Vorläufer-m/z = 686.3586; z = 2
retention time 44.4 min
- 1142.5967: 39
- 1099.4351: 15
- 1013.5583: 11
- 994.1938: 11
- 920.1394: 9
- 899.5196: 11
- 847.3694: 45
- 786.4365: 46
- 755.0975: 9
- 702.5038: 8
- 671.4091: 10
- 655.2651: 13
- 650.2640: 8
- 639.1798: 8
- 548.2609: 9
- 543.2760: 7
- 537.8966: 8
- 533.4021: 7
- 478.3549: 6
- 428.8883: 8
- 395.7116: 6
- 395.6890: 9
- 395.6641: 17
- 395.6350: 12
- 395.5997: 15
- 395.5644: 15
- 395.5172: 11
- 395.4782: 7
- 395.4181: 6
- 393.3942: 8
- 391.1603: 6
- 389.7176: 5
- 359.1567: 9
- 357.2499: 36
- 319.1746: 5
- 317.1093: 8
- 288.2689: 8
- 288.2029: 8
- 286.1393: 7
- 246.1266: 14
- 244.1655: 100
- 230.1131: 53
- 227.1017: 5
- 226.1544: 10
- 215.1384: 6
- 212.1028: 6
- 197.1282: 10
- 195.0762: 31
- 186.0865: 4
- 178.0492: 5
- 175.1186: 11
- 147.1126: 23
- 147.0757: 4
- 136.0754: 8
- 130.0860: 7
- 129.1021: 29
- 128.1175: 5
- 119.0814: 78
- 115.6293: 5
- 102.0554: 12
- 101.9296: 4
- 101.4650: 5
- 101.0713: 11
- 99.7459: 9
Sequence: TQENLDNSILPK
How sure: firm
PTMs: none | Calculated monoisotopic mass: 1370.7042 Da | Bonds covered: 8 of 11 | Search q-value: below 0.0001 | Residues the ladder does not order: T1-Q2, N7-I9
Explained peaks: y1 at 147.1126, y2 at 244.1655, y3 at 357.2499, y6 at 671.4091, y7 at 786.4365, y8 at 899.5196, y9 at 1013.5583, y10 at 1142.5967, b2 at 230.1131, b3 at 359.1567, y1-H2O at 129.1021, y1-NH3 at 130.0860, y2-H2O at 226.1544, b2-H2O at 212.1028, internal DNS at 317.1093, Imm-Q at 101.0713, Imm-E at 102.0554

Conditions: Species sampled: Schistosoma mansoni. Sample conditions: material: esophageal fragment of adult worm; time: adult, 45 days after mouse infection. Protease for the digest: trypsin. Source instrument: Q Exactive HF.